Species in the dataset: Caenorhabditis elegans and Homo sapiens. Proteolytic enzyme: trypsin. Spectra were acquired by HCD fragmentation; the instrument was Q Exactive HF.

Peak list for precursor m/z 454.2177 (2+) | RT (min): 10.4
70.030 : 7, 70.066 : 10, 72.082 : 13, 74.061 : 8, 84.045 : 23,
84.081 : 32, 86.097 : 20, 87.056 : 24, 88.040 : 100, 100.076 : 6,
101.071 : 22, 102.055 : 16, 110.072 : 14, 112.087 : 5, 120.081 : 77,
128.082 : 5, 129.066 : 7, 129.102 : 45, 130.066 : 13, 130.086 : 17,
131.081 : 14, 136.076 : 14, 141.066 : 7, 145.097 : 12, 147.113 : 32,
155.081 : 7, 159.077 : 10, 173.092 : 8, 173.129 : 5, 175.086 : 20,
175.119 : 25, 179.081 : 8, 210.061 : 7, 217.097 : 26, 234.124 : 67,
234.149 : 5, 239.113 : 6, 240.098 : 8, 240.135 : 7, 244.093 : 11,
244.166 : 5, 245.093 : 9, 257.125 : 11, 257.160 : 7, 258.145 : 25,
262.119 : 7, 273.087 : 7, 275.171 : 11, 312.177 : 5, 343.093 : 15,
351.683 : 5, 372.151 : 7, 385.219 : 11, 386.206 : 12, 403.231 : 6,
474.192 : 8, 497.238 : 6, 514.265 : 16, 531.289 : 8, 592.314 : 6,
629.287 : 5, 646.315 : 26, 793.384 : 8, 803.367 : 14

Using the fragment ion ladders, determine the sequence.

In neutral form, the 2+ precursor at m/z 454.2177 has a mass of 906.421 Da.

y series, read from the C-terminus, starting from water plus a proton (19.018):
y1 147.113: +128.095 = K
y2 275.171: +128.058 = Q
y3 403.231: +128.060 = Q
y4 531.289: +128.058 = Q
y5 646.315: +115.026 = D
y6 793.384: +147.069 = F
Mass difference, last y ion to MH+: 114.04 = N

Peptide matched to the spectrum: NFDQQQK, computed mass 906.420 Da.

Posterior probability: 99%
Peak identities: 84.045 Imm-Q-NH3; 84.081 Imm-K-NH3; 87.056 a1; 88.040 Imm-D; 101.071 Imm-Q; 120.081 Imm-F; 129.102 y1-H2O; 130.086 y1-NH3; 147.113 y1; 234.124 a2; 245.093 b2-NH3; 257.160 y2-H2O; 258.145 y2-NH3; 262.119 b2; 275.171 y2; 372.151 internal-DQQ; 385.219 y3-H2O; 386.206 y3-NH3; 403.231 y3; 514.265 y4-NH3; 531.289 y4; 629.287 y5-NH3; 646.315 y5; 793.384 y6